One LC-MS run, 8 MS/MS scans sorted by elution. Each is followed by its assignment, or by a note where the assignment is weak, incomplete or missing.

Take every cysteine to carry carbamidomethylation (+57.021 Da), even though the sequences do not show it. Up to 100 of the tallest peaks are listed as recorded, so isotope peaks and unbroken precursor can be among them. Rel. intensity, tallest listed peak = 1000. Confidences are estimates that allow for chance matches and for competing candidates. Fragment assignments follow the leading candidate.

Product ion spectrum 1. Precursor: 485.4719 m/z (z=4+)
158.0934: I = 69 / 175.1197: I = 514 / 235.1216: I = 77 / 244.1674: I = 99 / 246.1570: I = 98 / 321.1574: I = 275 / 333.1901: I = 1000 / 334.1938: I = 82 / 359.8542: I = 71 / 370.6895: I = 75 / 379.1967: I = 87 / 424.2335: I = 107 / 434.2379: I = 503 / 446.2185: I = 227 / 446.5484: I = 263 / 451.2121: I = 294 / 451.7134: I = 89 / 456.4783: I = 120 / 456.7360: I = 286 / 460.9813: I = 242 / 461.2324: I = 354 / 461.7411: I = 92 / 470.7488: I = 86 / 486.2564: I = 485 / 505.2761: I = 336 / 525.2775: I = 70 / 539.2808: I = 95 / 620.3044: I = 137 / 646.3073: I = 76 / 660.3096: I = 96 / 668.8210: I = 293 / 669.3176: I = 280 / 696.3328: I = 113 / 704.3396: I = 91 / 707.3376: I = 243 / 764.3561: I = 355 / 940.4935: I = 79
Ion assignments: 175.12 (y1), 246.16 (y2), 333.19 (y3), 434.24 (y4), 505.28 (y5), 620.30 (y6), 707.34 (y7), 764.36 (y8), 451.21 (y9(2+)), 158.09 (y1-NH3), 321.16 (b6-H3PO4(2+)), 370.69 (b7-H3PO4(2+)), 940.49 (b9-H3PO4), 470.75 (b9-H3PO4(2+)), 539.28 (b10-H3PO4(2+)), 668.82 (b13-H3PO4(2+)), 704.34 (b14-H3PO4(2+)), 460.98 (precursor-H3PO4(4+)), 334.19 (y3 isotope), 451.71 (y9(2+) isotope), 461.23 (precursor-H3PO4(4+) isotope), 669.32 (b13-H3PO4(2+) isotope)
Proposed sequence: S(+79.97)GKRDDVSLHGSDATSAR
P(correct): 98%
Not ruled out: none found

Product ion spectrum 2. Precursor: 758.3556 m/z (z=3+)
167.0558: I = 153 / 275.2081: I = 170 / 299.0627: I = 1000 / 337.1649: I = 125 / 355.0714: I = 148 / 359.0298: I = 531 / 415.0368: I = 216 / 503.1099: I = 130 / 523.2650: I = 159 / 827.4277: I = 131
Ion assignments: 275.21 (y2), 337.16 (b4), 523.27 (b6)
Proposed sequence: AAGHSVPAPRDS(+79.97)TEDEAAGVKK
P(correct): 35%
Not ruled out: AAGHSVPAPRDST(+79.97)EDEAAGVKK 20%
Same sequence; the site is what is uncertain.

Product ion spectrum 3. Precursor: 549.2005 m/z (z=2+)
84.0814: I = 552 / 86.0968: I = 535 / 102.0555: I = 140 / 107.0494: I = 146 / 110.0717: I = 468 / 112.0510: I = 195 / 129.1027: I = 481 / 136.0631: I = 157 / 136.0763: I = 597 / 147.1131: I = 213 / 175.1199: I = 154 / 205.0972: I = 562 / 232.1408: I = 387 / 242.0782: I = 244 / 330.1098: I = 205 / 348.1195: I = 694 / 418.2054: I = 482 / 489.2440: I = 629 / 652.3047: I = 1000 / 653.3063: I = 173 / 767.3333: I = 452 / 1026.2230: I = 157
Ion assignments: 175.12 (y1), 232.14 (y2), 418.21 (y4), 489.24 (y5), 652.30 (y6), 767.33 (y7), 348.12 (b3-H3PO4), 102.06 (immonium E), 136.08 (immonium Y), 653.31 (y6 isotope)
Proposed sequence: S(+79.97)YDYAGEGR
P(correct): 99%
Not ruled out: none found

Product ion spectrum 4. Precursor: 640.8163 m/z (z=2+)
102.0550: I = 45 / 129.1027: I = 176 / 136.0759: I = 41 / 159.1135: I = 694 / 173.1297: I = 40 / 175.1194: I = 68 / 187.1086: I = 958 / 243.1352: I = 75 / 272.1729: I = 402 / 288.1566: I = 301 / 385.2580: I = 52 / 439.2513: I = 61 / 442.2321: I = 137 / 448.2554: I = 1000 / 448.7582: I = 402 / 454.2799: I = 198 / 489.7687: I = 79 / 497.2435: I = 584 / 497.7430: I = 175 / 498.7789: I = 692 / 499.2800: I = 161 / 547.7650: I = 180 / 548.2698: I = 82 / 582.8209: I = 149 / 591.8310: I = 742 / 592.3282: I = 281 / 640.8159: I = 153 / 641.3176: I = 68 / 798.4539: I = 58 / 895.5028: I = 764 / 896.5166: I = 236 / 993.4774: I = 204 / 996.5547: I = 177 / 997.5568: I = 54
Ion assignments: 175.12 (y1), 272.17 (y2), 385.26 (y3), 993.48 (y8), 497.24 (y8(2+)), 547.77 (y9(2+)), 187.11 (b2), 288.16 (b3), 454.28 (y4-H3PO4), 798.45 (y7-H3PO4), 895.50 (y8-H3PO4), 448.26 (y8-H3PO4(2+)), 996.55 (y9-H3PO4), 498.78 (y9-H3PO4(2+)), 159.11 (a2), 591.83 (precursor-H3PO4(2+)), 640.82 (precursor(2+)), 442.23 (int(PSEK)), 102.06 (immonium E), 448.76 (y8-H3PO4(2+) isotope), 497.74 (y8(2+) isotope), 499.28 (y9-H3PO4(2+) isotope), 548.27 (y9(2+) isotope), 592.33 (precursor-H3PO4(2+) isotope), 641.32 (precursor(2+) isotope), 997.56 (y9-H3PO4 isotope)
Proposed sequence: SVTPSEKS(+79.97)LPR
P(correct): 90%
Not ruled out: SVTPS(+79.97)EKSLPR 5%
Same sequence; the site is what is uncertain.

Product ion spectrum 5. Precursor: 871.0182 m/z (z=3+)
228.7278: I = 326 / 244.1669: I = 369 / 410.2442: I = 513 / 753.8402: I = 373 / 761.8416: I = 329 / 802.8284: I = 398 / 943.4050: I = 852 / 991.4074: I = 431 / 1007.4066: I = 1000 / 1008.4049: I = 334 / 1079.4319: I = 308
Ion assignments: 244.17 (y2), 802.83 (y13(2+)), 1007.41 (b9), 410.24 (y4-H3PO4), 753.84 (y13-H3PO4(2+)), 943.41 (b9-CH4SO), 1008.40 (b9 isotope)
Proposed sequence: KM(+15.99)EDSEDGVPTYCSNDMKPS(+79.97)PK
P(correct): 60%
Not ruled out: none found

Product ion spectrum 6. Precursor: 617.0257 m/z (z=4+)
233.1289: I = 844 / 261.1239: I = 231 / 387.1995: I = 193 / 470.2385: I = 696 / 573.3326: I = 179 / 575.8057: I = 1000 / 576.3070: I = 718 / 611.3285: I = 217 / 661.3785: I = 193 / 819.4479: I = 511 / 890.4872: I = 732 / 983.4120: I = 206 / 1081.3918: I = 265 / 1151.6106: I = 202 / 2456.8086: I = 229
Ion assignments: 661.38 (y6), 819.45 (y8), 890.49 (y9), 575.81 (y11(2+)), 611.33 (y12(2+)), 387.20 (b3), 1081.39 (b9), 470.24 (b4-H3PO4), 983.41 (b9-H3PO4), 233.13 (int(PY-CO)), 261.12 (int(PY)), 576.31 (y11(2+) isotope)
Proposed sequence: RTET(+79.97)PDDGEYAPYAGTGPGFRK
P(correct): 90%
Not ruled out: none found

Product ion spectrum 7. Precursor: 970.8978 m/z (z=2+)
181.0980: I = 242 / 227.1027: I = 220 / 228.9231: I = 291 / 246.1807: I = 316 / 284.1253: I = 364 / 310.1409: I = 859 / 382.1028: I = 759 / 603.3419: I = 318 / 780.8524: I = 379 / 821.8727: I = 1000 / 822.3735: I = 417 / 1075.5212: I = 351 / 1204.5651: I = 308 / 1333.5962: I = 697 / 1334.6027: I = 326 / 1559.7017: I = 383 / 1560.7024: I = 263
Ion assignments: 246.18 (y2), 603.34 (y5), 1075.52 (y9), 1204.57 (y10), 1333.60 (y11), 1559.70 (y13), 382.10 (b3), 821.87 (y14-H3PO4(2+)), 284.13 (b3-H3PO4), 227.10 (int(PE)), 822.37 (y14-H3PO4(2+) isotope), 1334.60 (y11 isotope), 1560.70 (y13 isotope)
Proposed sequence: AET(+79.97)PEEEDEVEEEVVK
P(correct): 90%
Not ruled out: none found

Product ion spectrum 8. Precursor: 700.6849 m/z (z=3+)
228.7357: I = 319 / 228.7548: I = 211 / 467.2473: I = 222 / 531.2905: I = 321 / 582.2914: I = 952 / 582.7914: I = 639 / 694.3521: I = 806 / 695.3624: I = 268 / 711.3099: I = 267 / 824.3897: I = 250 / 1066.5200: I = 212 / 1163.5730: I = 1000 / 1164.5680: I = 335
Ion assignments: 531.29 (y4), 694.35 (y5), 1066.52 (y8), 1163.57 (y9), 582.29 (y9(2+)), 711.31 (b6), 824.39 (b7), 467.25 (y7-H2O(2+)), 582.79 (y9(2+) isotope), 1164.57 (y9 isotope)
Proposed sequence: KTS(+79.97)NSLLLPDEKYDQIR
P(correct): 35%
Not ruled out: KT(+79.97)SNSLLLPDEKYDQIR 25%; KTSNS(+79.97)LLLPDEKYDQIR 25%
Same sequence; the site is what is uncertain.

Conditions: The biological material was derived from Caenorhabditis elegans. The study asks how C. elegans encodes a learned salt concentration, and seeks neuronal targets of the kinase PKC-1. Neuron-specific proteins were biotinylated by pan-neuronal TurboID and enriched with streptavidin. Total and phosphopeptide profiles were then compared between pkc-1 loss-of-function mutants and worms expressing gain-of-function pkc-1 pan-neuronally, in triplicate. Conditions of this sample: material: whole animals, neuronal proteins labelled by TurboID; genotype: pan-neuronal pkc-1(A160E) gain of function; pan-neuronal TurboID; time: young adult; extract: streptavidin-enriched proteins, phosphopeptides. For digestion, trypsin was used. Instrument = Q Exactive HF; fragmentation = HCD.